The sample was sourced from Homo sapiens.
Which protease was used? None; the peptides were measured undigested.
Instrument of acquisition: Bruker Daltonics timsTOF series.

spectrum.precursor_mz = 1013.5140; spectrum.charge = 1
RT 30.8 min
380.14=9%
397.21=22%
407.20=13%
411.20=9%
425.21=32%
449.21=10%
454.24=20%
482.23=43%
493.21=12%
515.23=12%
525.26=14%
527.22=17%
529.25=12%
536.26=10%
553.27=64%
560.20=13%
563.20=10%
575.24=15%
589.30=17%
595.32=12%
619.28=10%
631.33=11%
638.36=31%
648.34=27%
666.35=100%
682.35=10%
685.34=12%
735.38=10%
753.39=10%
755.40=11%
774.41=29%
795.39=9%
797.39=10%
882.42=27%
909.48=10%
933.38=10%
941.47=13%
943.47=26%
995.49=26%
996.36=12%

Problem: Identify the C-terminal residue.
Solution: L/I, that is, leucine or isoleucine.

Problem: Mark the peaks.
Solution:
* 589.30 = y6
* 774.41 = y9
* 425.21 = b6
* 482.23 = b7
* 553.27 = b8
* 666.35 = b9
* 753.39 = b10
* 882.42 = b11
* 407.20 = b6-H2O
* 648.34 = b9-H2O
* 735.38 = b10-H2O
* 454.24 = a7
* 638.36 = a9
* 995.49 = p-H2O
* 411.20 = PAGGAG internal

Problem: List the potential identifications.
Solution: APAGGAGALSEL, probability 0.99

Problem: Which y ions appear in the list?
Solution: y6 and y9.

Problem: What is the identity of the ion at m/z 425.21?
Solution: mz=425.21; ion=b6; description=the first 6 residues (APAGGA), charge 1+

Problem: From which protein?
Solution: Immediate early response gene 5-like protein (IER5L, Q5T953), residues 145 to 156.